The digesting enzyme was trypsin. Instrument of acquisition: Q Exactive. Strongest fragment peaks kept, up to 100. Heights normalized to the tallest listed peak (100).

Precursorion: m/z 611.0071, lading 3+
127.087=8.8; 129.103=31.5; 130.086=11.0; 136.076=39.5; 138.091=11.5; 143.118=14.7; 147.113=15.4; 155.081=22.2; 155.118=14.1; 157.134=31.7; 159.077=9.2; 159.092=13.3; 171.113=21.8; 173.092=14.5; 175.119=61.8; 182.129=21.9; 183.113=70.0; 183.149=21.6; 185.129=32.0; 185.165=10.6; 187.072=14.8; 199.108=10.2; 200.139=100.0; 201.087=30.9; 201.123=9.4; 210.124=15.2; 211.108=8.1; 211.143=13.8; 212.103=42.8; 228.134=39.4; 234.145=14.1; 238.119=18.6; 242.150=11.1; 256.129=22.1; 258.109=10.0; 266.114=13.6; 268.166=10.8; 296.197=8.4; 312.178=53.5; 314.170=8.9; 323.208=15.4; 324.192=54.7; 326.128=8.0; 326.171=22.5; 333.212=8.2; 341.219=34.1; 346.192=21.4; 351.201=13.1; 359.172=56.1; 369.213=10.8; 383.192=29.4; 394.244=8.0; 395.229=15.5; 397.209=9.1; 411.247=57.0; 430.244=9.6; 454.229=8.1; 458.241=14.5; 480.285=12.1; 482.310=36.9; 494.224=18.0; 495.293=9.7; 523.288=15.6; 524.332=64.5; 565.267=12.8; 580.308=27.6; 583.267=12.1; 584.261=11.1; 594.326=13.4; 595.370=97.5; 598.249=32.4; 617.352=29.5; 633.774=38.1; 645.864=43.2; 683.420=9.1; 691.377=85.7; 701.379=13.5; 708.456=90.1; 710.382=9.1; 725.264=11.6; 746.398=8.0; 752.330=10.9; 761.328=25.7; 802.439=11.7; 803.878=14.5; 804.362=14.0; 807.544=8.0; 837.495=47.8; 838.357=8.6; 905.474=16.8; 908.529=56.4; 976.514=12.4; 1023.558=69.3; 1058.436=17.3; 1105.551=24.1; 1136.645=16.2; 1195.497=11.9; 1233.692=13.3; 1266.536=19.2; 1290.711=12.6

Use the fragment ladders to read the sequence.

Precursor m/z = 611.0071, charge = 3+, neutral mass = 1829.999 Da.

y ladder from the C-terminus, baseline water + proton = 19.018:
y1 175.119: +156.101 = R
y2 312.178: +137.059 = H
y3 411.247: +99.069 = V
y4 524.332: +113.085 = L/I
y5 595.370: +71.038 = A
y6 708.456: +113.086 = L/I
y7 837.495: +129.039 = E
y8 908.529: +71.034 = A
y9 1023.558: +115.029 = D
y10 1136.645: +113.087 = L/I
y11 1233.692: +97.047 = P
y12 1290.711: +57.019 = G
MH+ exceeds the last y ion by 540.30, corresponding to a gap, not read here

From the N-terminus, the b series, with one proton (1.007) as its origin:
b2 228.134: +227.127 = a gap that may be A + R, or L/I + N, or Q + V (this step gives no order)
b3 341.219: +113.085 = L/I

Between the cleavages of b 341.219 and y 1290.711, by the precursor mass: 200.08 = a gap that may be A + E (this step gives no order)

Reading, N- to C-terminus: [227.127 Da]L[200.08 Da]GPLDAELALVHR (unresolved stretches are given as masses). Read L as L or I.

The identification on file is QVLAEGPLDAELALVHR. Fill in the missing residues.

- QV: calculated 227.127, observed 227.127
- AE: calculated 200.080, observed 200.08
Whole peptide: calculated 1830.000 Da, measured 1829.999.

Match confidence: secure
Assignments:
- 127.09: int GP-CO
- 155.08: int GP
- 157.13: int LA-CO
- 159.08: int EG-CO
- 173.09: int AE-CO
- 175.12: y1
- 183.15: int PL-CO
- 185.13: int LA
- 187.07: int EG
- 200.14: a2
- 201.09: int AE
- 210.12: b2-H2O
- 211.11: b2-NH3
- 211.14: int PL
- 228.13: b2
- 258.11: int AEG
- 268.17: int GPL
- 312.18: y2
- 314.17: int LAE
- 323.21: b3-H2O
- 324.19: b3-NH3
- 326.17: int PLD
- 341.22: b3
- 383.19: int GPLD
- 394.24: b4-H2O
- 395.23: b4-NH3
- 397.21: int EGPL
- 411.25: y3
- 523.29: b5-H2O
- 524.33: y4
- 580.31: b6-H2O
- 595.37: y5
- 617.35: y11++
- 645.86: y12++
- 701.38: y13-H2O++
- 708.46: y6
- 710.38: y13++
- 802.44: y15++
- 837.50: y7
- 905.47: b9-H2O
- 908.53: y8
- 976.51: b10-H2O
- 1023.56: y9
- 1105.55: b11-H2O
- 1136.65: y10
- 1233.69: y11
- 1290.71: y12
Another precursor seems to contribute: DEDDHILGYHAPTGIIPNFVSK [z=4] - y1 147.11, y2 234.15, y3 333.21, y4 480.29, y5 594.33, y6 691.38, b7 838.36, b10 1195.50, b11 1266.54